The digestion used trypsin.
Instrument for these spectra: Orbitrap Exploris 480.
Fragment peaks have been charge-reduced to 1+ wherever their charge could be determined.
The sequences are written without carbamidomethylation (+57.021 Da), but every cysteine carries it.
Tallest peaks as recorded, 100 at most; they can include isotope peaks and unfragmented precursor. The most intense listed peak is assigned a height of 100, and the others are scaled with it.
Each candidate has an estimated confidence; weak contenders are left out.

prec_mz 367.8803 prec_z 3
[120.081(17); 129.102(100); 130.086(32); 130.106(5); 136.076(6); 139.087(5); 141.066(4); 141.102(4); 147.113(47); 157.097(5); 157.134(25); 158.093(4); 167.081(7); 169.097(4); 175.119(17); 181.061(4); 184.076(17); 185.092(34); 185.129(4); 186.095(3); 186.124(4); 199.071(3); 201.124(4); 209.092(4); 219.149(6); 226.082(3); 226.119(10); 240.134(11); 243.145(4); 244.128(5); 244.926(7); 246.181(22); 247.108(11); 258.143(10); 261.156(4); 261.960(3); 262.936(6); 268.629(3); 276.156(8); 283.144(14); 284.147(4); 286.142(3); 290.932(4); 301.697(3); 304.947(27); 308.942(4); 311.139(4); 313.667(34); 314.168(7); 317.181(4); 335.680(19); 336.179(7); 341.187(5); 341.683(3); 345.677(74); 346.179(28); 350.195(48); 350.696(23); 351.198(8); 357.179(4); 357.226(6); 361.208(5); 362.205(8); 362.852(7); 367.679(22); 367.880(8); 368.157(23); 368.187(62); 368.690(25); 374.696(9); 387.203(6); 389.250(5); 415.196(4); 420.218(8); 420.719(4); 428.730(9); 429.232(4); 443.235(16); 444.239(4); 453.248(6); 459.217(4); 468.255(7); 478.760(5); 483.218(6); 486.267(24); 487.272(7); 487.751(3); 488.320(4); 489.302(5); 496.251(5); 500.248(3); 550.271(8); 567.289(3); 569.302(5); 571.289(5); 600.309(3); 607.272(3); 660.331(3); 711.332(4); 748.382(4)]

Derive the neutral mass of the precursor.
Computed: 1100.619 Da. Method: (m/z − 1.00728) × 3.

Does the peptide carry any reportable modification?
Yes, the peptide is modified: deamidation on N7.

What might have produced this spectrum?
KQNELKN[+0.9840]VK [0.98]

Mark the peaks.
  147.113 y1 +K
  246.181 y2 +V
  361.208 y3 +N[+0.9840]
  489.302 y4 +K
  301.697 y5(2+) +L
  500.248 b4
  428.730 b7(2+) +LKN[+0.9840]
  129.102 y1-H2O
  130.086 y1-NH3
  478.760 y8-NH3(2+)
  240.134 b2-NH3
  120.081 b2-H2O(2+)
  483.218 b4-NH3
  420.218 b7-NH3(2+)
  362.205 prec-NH3(3+)
  367.880 prec(3+)
  130.106 y1-H2O isotope
  420.719 b7-NH3(2+) isotope
  429.232 b7(2+) isotope

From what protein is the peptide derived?
DNA repair protein RAD50 (RAD50, Q92878), residues 453 to 461.

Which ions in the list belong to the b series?
b4 and b7.